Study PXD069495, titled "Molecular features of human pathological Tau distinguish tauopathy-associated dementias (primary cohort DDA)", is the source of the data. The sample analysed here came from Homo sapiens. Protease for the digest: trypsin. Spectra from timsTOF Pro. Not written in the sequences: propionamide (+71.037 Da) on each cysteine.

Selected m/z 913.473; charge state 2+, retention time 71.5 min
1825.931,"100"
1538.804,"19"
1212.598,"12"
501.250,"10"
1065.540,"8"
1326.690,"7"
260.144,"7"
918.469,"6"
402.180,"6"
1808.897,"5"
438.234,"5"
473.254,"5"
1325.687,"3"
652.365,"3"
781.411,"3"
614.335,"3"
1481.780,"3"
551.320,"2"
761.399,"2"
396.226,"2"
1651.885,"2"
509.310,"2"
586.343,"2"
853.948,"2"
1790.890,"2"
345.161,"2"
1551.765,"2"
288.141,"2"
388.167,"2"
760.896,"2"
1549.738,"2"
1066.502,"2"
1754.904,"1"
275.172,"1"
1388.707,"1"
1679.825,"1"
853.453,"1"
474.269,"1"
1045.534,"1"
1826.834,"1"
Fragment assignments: 260.144 [a2]; 275.172 [y2]; 288.141 [b2]; 345.161 [b3]; 402.180 [b4]; 438.234 [y3]; 473.254 [a5]; 501.250 [b5]; 551.320 [y4]; 586.343 [a6]; 614.335 [b6]; 652.365 [y5]; 760.896 [y13-H2O²⁺]; 761.399 [b7]; 781.411 [y6]; 918.469 [y7]; 1045.534 [b9]; 1065.540 [y8]; 1212.598 [y9]; 1325.687 [y10]; 1388.707 [b12]; 1481.780 [y12]; 1538.804 [y13]; 1551.765 [b13]; 1651.885 [y14]; 1679.825 [b14]; 1825.931 [p]
Rank 1: CIGGVIFFHETLYQK - 99%
Mods: only the fixed ones; Elemental formula: C86H128N20O22S; Monoisotopic mass: 1824.9233 Da; Bonds covered: 14 of 14; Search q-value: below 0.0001; Protein match: Fructose-bisphosphate aldolase C (ALDOC, P09972); Observed mass: 1824.931 Da; Residues the ladder does not order: none